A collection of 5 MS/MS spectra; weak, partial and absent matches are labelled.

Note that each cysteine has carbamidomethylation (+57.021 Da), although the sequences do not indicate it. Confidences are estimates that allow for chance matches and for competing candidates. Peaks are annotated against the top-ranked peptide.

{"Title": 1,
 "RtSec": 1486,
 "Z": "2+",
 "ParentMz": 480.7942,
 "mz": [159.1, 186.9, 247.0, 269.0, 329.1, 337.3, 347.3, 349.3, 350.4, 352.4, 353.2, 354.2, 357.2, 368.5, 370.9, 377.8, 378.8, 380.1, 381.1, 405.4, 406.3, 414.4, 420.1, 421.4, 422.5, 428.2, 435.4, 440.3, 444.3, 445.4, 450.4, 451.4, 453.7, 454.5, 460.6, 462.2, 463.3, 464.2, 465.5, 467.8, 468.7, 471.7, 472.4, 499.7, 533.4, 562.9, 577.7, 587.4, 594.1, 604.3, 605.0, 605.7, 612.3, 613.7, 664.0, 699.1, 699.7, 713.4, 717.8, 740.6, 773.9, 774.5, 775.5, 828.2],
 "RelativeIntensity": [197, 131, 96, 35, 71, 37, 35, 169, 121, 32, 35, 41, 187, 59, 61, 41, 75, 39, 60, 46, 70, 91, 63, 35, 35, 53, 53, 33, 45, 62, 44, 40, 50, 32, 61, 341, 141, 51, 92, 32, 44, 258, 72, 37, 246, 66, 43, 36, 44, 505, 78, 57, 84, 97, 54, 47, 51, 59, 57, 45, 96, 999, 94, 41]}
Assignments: 159.1 = a2; 186.9 = b2; 349.3 = y3; 357.2 = b4; 428.2 = b5; 444.3 = y4-H2O; 462.2 = y4; 463.3 = y4+i; 471.7 = parent-H2O^2; 533.4 = y5; 604.3 = y6; 612.3 = b7; 713.4 = b8; 774.5 = y8; 775.5 = y8+i
Hits:
* SVGIAAITTK - 0.99
Mass error: +9.0 ppm
Bonds covered: 6 of 9
Organism: Schizosaccharomyces pombe
Measured neutral mass: 959.574 Da

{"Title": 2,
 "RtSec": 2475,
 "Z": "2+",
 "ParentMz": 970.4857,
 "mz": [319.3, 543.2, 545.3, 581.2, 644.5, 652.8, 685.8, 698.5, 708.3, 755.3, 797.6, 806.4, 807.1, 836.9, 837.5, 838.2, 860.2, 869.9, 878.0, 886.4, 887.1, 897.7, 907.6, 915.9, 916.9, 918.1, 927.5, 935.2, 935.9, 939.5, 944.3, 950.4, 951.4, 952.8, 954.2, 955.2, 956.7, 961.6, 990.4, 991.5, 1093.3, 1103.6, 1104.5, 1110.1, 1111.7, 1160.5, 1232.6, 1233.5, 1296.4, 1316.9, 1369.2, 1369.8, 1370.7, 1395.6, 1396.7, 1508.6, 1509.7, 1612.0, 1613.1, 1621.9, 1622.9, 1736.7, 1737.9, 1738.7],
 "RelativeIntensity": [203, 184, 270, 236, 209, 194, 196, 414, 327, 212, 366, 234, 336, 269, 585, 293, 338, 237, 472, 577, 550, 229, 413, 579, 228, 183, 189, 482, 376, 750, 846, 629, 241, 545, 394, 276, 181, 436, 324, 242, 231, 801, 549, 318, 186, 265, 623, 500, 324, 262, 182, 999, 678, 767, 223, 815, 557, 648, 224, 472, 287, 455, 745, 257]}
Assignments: 319.3 = y3; 543.2 = a5; 545.3 = y5; 644.5 = y6; 685.8 = y11^2; 698.5 = b11^2; 708.3 = b6; 806.4 = y13^2; 837.5 = b7; 886.4 = y14^2; 897.7 = b15^2; 935.2 = y15^2; 950.4 = b8; 951.4 = b8+i; 961.6 = parent-H2O^2; 990.4 = y8; 991.5 = y8+i; 1103.6 = y9; 1104.5 = y9+i; 1232.6 = y10; 1233.5 = y10+i; 1296.4 = b10; 1369.8 = y11; 1370.7 = y11+i; 1395.6 = b11; 1396.7 = b11+i; 1508.6 = b12; 1509.7 = b12+i; 1612.0 = y13; 1613.1 = y13+i; 1621.9 = b13; 1622.9 = b13+i; 1736.7 = b14
Hits:
* APCEIHEICWVILDGK - 0.99
Mass error: +12.2 ppm
Bonds covered: 13 of 15
Organism: Schizosaccharomyces pombe
Measured neutral mass: 1938.957 Da

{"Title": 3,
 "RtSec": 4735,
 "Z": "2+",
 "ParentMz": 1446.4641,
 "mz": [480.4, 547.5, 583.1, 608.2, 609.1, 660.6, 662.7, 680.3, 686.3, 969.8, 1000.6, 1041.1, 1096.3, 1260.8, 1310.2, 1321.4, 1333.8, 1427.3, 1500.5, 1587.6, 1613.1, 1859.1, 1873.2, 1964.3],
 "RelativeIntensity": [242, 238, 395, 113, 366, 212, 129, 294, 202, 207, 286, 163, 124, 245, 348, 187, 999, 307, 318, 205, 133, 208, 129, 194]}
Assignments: none
Hits: not identified
Measured neutral mass: 2890.914 Da

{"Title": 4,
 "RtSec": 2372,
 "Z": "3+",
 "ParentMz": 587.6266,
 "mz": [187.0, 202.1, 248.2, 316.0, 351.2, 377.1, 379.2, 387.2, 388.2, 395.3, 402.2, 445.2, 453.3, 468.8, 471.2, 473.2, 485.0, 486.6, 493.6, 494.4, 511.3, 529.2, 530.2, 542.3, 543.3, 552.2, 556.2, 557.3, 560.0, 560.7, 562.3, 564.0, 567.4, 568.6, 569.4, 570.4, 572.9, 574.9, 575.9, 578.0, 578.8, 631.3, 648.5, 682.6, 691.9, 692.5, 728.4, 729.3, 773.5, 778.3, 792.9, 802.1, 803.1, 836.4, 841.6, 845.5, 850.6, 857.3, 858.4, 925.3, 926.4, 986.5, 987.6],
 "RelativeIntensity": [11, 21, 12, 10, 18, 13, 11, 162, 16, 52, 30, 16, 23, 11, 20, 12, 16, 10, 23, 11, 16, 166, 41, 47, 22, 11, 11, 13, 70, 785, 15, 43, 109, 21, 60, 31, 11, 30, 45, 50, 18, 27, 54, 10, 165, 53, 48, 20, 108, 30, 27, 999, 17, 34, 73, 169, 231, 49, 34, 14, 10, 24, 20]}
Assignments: none
Hits: no confident match
Measured neutral mass: 1759.858 Da

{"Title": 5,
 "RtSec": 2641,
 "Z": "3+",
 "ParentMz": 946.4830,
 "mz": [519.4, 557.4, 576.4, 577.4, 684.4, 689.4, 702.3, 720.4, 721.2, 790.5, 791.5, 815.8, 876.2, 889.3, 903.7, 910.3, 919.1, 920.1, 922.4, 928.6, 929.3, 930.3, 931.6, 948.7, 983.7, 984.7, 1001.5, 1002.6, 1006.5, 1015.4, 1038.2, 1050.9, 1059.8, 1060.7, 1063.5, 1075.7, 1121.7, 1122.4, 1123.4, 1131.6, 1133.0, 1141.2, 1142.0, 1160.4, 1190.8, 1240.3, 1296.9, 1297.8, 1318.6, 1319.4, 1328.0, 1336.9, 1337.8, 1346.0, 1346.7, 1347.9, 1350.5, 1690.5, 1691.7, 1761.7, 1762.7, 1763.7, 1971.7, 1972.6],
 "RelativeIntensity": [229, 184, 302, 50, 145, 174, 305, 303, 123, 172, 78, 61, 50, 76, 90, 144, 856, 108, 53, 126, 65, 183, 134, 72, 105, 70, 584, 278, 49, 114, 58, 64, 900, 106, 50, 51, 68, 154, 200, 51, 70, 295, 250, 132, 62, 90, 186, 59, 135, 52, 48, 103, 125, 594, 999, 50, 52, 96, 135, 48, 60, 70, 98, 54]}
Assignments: none
Hits: unknown
Measured neutral mass: 2836.427 Da

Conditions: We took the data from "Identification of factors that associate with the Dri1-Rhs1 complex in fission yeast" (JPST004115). The biological source of the sample is Schizosaccharomyces pombe. The protease used was trypsin. Spectra were acquired by CID fragmentation; the instrument was LTQ Orbitrap. Expect fragment mass errors of up to 0.5 m/z.